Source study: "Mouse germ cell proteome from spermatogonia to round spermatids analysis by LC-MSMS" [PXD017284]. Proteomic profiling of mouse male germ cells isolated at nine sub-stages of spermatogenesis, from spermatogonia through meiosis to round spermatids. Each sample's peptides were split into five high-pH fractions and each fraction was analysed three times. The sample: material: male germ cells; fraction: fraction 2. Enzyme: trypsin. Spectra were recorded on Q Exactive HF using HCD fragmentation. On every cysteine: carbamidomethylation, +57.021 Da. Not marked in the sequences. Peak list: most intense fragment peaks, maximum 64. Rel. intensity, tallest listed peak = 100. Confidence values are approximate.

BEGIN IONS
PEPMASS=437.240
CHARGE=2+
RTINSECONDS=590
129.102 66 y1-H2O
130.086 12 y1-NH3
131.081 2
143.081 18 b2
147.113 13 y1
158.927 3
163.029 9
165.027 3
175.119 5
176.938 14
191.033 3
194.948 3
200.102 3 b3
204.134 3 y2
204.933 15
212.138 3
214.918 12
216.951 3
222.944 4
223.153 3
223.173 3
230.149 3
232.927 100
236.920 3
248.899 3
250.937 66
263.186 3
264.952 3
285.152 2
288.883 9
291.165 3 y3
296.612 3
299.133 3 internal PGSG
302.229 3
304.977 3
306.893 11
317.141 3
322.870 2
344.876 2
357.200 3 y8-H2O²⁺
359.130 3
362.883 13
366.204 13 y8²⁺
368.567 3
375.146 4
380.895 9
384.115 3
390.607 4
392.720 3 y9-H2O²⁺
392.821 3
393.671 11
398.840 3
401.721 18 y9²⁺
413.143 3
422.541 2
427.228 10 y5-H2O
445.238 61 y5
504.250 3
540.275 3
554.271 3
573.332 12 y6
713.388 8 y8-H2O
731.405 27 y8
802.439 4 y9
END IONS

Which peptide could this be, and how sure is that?
1) AAGTKPGSGK (0.99)

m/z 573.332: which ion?
You are looking at y6 at m/z 573.332, which corresponds to the last 6 residues (KPGSGK), charge 1+.